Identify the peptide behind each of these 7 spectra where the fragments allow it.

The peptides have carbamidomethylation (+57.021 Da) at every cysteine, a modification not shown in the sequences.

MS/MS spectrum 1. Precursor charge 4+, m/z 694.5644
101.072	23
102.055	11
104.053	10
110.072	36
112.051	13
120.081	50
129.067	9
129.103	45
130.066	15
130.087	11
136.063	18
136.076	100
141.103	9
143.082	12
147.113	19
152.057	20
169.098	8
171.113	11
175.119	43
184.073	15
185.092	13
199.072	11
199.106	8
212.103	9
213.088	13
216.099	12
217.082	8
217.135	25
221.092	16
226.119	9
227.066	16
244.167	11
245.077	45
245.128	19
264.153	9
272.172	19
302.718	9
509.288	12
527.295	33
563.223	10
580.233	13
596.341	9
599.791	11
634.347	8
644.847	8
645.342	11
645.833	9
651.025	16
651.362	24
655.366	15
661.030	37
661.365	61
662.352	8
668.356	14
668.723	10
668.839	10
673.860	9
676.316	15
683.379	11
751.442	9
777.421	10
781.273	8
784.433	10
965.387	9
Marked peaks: no assignments
First choice: none found

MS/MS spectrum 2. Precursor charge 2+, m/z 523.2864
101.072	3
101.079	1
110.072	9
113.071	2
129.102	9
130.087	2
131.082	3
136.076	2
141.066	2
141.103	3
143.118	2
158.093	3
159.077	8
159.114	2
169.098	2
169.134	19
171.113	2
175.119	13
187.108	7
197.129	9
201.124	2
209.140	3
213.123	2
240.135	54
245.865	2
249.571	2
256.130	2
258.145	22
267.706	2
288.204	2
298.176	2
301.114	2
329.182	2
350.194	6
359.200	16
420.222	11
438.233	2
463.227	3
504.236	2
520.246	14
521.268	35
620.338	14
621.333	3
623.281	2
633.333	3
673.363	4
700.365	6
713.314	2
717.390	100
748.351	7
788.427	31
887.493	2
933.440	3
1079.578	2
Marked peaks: 175.119 y1, 420.222 y4, 521.268 y5, 620.338 y6, 717.390 y7, 359.200 y7²⁺, 788.427 y8, 887.493 y9, 159.077 b2, 258.145 b3, 329.182 b4, 158.093 y1-NH3, 700.365 y7-NH3, 350.194 y7-H2O²⁺, 141.066 b2-H2O, 240.135 b3-H2O, 131.082 a2, 141.103 internal AP-CO, 143.118 internal VA-CO, 159.114 internal SV-CO, 169.098 internal AP, 169.134 internal PV-CO, 171.113 internal VA, 187.108 internal SV, 197.129 internal PV, 201.124 internal VT, 298.176 internal PVT
First choice: ASVAPVTGTSR
Confidence: confident
Bond coverage: 7 of 10 | Specificity: one end was not made by the enzyme | Residues the ladder does not order: A1-S2, G8-S10

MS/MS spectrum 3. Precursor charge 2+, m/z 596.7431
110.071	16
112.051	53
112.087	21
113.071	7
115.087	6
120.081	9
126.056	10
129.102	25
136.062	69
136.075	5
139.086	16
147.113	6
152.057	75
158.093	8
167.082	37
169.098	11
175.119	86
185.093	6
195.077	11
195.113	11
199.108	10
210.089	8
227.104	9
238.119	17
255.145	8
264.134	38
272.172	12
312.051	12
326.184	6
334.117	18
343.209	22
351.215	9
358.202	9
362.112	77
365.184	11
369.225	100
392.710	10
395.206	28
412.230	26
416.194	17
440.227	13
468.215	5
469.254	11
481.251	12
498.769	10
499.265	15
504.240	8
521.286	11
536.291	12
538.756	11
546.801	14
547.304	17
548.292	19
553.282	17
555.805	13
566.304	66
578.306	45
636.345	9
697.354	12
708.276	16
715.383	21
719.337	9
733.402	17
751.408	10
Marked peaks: 175.119 y1, 504.240 y4, 719.337 y6, 158.093 y1-NH3, 468.215 y8-H3PO4²⁺, 112.087 R-NH3 immonium, 120.081 F immonium
First choice: ASS(+79.97)FSQAEER via the M+1 peak
Confidence: unlikely
Alternatives: AS(+79.97)SFSQAEER via the M+1 peak (unlikely); ASSFS(+79.97)QAEER via the M+1 peak (unlikely)
Localization is not certain.

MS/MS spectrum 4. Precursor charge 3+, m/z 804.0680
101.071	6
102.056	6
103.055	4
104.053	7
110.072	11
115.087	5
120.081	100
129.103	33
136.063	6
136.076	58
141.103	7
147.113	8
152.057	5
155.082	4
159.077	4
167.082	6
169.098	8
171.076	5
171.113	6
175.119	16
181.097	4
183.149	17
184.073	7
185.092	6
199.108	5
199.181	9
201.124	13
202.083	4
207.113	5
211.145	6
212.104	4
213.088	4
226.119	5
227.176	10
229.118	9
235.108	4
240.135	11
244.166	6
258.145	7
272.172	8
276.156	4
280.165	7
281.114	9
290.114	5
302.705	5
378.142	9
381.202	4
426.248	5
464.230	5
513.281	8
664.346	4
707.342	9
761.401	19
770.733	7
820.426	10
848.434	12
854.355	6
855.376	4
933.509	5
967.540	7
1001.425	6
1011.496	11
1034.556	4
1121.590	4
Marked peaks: 147.113 y1, 276.156 y2, 707.342 y6, 820.426 y7, 933.509 y8, 1034.556 y9, 1121.590 y10, 211.145 b2, 378.142 b3, 129.103 y1-H2O, 258.145 y2-H2O, 280.165 b3-H3PO4, 183.149 a2, 102.056 E immonium, 104.053 M immonium
First choice: PIS(+79.97)PTKPTAGTSASTLISNMVEK
Confidence: likely

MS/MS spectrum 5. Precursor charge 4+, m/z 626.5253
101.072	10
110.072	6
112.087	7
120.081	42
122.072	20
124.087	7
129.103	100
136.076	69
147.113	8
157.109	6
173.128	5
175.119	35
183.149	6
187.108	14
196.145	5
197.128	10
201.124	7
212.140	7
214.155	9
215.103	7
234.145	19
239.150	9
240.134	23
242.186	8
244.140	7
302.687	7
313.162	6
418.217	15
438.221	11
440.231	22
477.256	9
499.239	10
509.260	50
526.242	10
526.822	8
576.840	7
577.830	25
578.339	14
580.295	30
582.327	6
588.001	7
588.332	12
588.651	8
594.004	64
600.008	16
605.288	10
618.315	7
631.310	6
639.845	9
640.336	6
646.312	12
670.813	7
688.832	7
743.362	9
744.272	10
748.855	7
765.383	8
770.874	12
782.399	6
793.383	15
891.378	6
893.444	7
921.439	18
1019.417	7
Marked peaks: 175.119 y1, 242.186 b2, 526.242 b8²⁺, 631.310 b10²⁺, 688.832 b11²⁺, 157.109 y1-H2O, 438.221 y4-H3PO4, 509.260 y5-H3PO4, 580.295 y6-H3PO4, 743.362 y7-H3PO4, 477.256 b8-H3PO4²⁺, 582.327 b10-H3PO4²⁺, 639.845 b11-H3PO4²⁺, 782.399 b14-H3PO4²⁺, 110.072 H immonium, 112.087 R-NH3 immonium, 136.076 Y immonium
First choice: KLS(+79.97)LEREDPLDNGNYAAS(+79.97)GHR via the M+1 peak
Confidence: probable
Bond coverage: 5 of 20 | Residues the ladder does not order: K1-L2, S3-D8, P9-L10, N12-H20

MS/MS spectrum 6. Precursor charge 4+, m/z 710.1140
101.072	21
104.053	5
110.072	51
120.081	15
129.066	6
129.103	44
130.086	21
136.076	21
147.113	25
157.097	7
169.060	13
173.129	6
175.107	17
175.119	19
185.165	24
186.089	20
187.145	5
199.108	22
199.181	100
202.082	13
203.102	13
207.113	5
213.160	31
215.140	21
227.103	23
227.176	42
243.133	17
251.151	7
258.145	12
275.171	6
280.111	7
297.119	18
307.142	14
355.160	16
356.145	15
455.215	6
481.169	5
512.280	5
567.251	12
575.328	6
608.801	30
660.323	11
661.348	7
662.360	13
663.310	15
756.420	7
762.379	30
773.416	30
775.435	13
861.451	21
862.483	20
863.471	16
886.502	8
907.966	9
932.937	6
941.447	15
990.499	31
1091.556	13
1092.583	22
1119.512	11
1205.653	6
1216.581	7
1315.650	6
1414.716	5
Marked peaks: 147.113 y1, 275.171 y2, 660.323 y5, 773.416 y6, 886.502 y7, 512.280 y8²⁺, 1315.650 y10, 1414.716 y11, 941.447 y15²⁺, 227.176 b2, 129.103 y1-H2O, 130.086 y1-NH3, 258.145 y2-NH3, 932.937 y15-NH3²⁺, 199.181 a2, 101.072 Q immonium, 110.072 H immonium, 136.076 Y immonium
First choice: ILEGQSNLVSNHEVYEHILEQQQK via the M+2 peak
Confidence: likely
Alternatives: ILEGQSN(+0.98)LVSNHEVYEHILEQQQK via the M+1 peak (unlikely)
Either deamidation, or the instrument picked a heavier isotope.

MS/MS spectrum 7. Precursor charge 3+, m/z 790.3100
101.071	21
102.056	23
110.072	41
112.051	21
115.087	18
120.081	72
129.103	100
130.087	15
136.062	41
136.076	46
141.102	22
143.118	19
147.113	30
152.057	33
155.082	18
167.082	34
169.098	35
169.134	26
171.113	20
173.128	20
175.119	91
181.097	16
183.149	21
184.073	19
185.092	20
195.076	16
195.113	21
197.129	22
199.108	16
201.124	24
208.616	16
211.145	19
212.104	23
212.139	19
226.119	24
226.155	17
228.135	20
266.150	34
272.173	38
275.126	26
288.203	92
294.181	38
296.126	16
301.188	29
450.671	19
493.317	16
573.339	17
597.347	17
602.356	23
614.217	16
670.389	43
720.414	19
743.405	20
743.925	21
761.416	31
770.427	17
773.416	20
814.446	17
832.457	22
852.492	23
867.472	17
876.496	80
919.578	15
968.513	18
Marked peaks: 175.119 y1, 288.203 y2, 573.339 y5, 761.416 y7, 832.457 y8, 275.126 b2, 743.405 y7-H2O, 814.446 y8-H2O, 450.671 b7-H3PO4²⁺, 102.056 E immonium, 110.072 H immonium, 136.076 Y immonium
First choice: HHYDYS(+79.97)DEES(+79.97)LASTGIDIR via the M+1 peak
Confidence: possible
Alternatives: HHYDY(+79.97)SDEES(+79.97)LASTGIDIR via the M+1 peak (unlikely); HHYDY(+79.97)S(+79.97)DEESLASTGIDIR via the M+1 peak (unlikely)
Localization is not certain.

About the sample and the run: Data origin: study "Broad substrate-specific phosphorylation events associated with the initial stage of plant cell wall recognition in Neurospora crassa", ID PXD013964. The analysed material came from Neurospora crassa. Digestion enzyme: trypsin. Analysis was carried out on Q Exactive.